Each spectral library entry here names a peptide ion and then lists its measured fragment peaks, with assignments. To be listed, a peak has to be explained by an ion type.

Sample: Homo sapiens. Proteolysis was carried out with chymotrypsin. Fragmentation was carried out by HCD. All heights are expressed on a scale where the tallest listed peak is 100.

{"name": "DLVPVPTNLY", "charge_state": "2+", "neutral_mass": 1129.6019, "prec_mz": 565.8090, "peaks": {"136.076": [13, "Imm-Y"], "182.081": [27, "y1"], "201.124": [53, "a2"], "229.119": [100, "b2"], "295.141": [9, "PTN-H2O internal"], "295.166": [5, "y2"], "310.213": [8, "LVP internal"], "313.151": [24, "PTN internal"], "328.188": [22, "b3"], "329.183": [4, "TNL internal"], "409.209": [6, "y3"], "425.240": [8, "b4"], "426.236": [35, "PTNL internal"], "492.246": [6, "y4-H2O"], "509.273": [10, "PVPTN internal"], "589.300": [5, "y5-H2O"], "590.284": [9, "y5-NH3"], "607.310": [55, "y5"], "622.357": [20, "PVPTNL internal"], "803.431": [19, "y7"], "836.453": [5, "b8"], "885.469": [6, "y8-NH3"]}}
How sure: 99%

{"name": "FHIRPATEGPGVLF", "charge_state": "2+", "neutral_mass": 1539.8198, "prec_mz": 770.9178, "peaks": {"155.082": [6, "GP internal"], "166.087": [14, "y1"], "254.150": [7, "PGV internal"], "279.171": [17, "y2"], "285.135": [20, "b2"], "398.220": [7, "b3"], "505.266": [10, "b9++"], "532.315": [5, "y5"], "553.792": [5, "b10++"], "554.322": [14, "b4"], "573.298": [6, "b11-H2O++"], "582.303": [100, "b11++"], "622.832": [5, "b12-H2O++"], "631.837": [53, "b12++"], "688.380": [14, "b13++"], "761.914": [5, "precursor-H2O++"], "952.502": [19, "b8"], "1009.523": [26, "b9"], "1143.618": [5, "y11"], "1163.599": [26, "b11"], "1234.672": [15, "a12"], "1256.703": [10, "y12"], "1262.667": [35, "b12"]}}
How sure: 99%

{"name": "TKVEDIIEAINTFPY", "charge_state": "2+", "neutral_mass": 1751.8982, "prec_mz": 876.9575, "peaks": {"182.081": [6, "y1"], "198.088": [4, "NT-H2O internal"], "201.124": [6, "VE-CO internal"], "215.139": [4, "IE-CO internal"], "216.098": [3, "NT internal"], "228.135": [2, "IN internal"], "229.119": [3, "VE internal"], "230.150": [2, "b2"], "243.134": [3, "IE internal"], "279.134": [100, "y2"], "426.203": [7, "y3"], "500.273": [3, "b9++"], "655.356": [5, "b12-H2O++"], "664.361": [4, "b12++"], "686.375": [4, "b6"], "799.456": [5, "b7"], "928.499": [5, "b8"], "999.537": [12, "b9"], "1112.621": [10, "b10"], "1226.667": [4, "b11"], "1309.703": [6, "b12-H2O"], "1327.712": [4, "b12"], "1456.769": [5, "b13-H2O"], "1457.766": [6, "b13-NH3"], "1474.781": [9, "b13"], "1475.784": [9, "b13 13C"]}}
How sure: 99%

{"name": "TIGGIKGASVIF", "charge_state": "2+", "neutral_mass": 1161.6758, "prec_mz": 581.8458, "peaks": {"120.081": [32, "Imm-F"], "166.087": [65, "y1"], "185.165": [2, "VI-CO internal"], "187.145": [85, "a2"], "213.160": [2, "VI internal"], "215.140": [25, "b2"], "272.161": [2, "b3"], "279.171": [33, "y2"], "311.172": [2, "b4-H2O"], "315.167": [4, "GASV internal"], "329.183": [5, "b4"], "356.230": [2, "GGIK internal"], "384.225": [3, "b9-H2O++"], "393.231": [2, "b9++"], "414.273": [5, "a5"], "424.257": [5, "b5-H2O"], "433.760": [4, "b10-H2O++"], "442.268": [6, "b5"], "570.363": [6, "b6"], "627.384": [2, "b7"], "698.422": [10, "b8"], "721.427": [6, "y7"], "767.443": [19, "b9-H2O"], "785.454": [32, "b9"], "856.527": [8, "a10"], "866.512": [33, "b10-H2O"], "884.522": [100, "b10"], "948.553": [32, "y10"], "969.611": [3, "a11"], "979.596": [6, "b11-H2O"], "997.607": [19, "b11"]}}
How sure: 99%

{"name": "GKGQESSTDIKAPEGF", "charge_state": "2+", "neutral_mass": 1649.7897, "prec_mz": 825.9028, "peaks": {"166.087": [3, "y1"], "169.098": [5, "b2-NH3"], "186.088": [4, "GQ internal"], "186.124": [15, "b2"], "199.108": [6, "PE-CO internal"], "223.109": [3, "y2"], "225.135": [3, "b3-H2O"], "227.104": [27, "PE internal"], "284.125": [7, "PEG internal"], "298.141": [5, "APE internal"], "315.131": [4, "GQE internal"], "334.141": [3, "y3-H2O"], "352.152": [4, "y3"], "354.179": [5, "b4-NH3"], "371.205": [6, "b4"], "431.195": [5, "y4-H2O"], "449.205": [100, "y4"], "482.238": [3, "b5-H2O"], "500.249": [11, "b5"], "520.243": [37, "y5"], "587.281": [6, "b6"], "592.802": [4, "b12-H2O++"], "601.807": [8, "b12++"], "648.338": [25, "y6"], "650.333": [5, "b13++"], "674.313": [4, "b7"], "714.855": [15, "b14++"], "743.366": [8, "b15++"], "761.422": [22, "y7"], "775.361": [4, "b8"], "797.394": [3, "y15++"], "816.901": [12, "precursor-H2O++"], "872.378": [3, "b9-H2O"], "876.450": [6, "y8"], "890.388": [28, "b9"], "975.478": [4, "a10"], "977.497": [6, "y9"], "985.463": [4, "b10-H2O"], "1003.473": [28, "b10"], "1064.530": [9, "y10"], "1131.568": [23, "b11"], "1151.562": [17, "y11"], "1174.611": [5, "a12"], "1184.595": [31, "b12-H2O"], "1202.606": [60, "b12"], "1280.605": [10, "y12"], "1465.686": [13, "y14"]}}
How sure: 99%